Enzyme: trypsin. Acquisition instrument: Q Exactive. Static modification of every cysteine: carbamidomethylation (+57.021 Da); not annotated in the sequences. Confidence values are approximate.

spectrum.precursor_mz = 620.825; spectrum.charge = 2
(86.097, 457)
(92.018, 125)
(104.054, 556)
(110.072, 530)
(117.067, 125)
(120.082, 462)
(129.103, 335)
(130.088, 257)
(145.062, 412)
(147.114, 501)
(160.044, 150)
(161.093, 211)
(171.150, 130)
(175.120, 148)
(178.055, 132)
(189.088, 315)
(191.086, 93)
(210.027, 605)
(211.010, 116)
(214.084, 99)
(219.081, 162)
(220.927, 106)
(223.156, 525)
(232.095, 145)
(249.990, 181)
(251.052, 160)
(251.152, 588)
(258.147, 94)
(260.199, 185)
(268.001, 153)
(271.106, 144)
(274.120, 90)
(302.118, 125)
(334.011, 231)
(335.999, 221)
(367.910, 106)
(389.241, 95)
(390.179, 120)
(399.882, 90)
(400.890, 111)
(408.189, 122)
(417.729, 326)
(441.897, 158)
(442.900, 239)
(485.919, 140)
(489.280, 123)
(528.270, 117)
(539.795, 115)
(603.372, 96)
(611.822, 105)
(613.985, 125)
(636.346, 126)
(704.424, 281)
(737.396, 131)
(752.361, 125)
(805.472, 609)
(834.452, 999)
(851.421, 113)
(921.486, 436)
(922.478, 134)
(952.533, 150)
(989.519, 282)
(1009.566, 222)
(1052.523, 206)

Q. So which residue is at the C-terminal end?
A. Lysine [K].

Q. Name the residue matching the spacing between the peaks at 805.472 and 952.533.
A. Gap: 147.061 | Match: phenylalanine (F) | Residue mass: 147.068

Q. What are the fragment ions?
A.
805.472  y7
147.114  y1
120.082  Imm-F
86.097  Imm-L/I
145.062  b2
129.103  y1-H2O
704.424  y6
130.088  y1-NH3
1009.566  y9
260.199  y2
952.533  y8
232.095  b3
271.106  b4-H2O
117.067  a2
539.795  y10-H2O^2+
611.822  precursor-H2O^2+
214.084  b3-H2O
603.372  y5

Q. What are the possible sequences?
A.
- SGSGFTTETILK: 0.99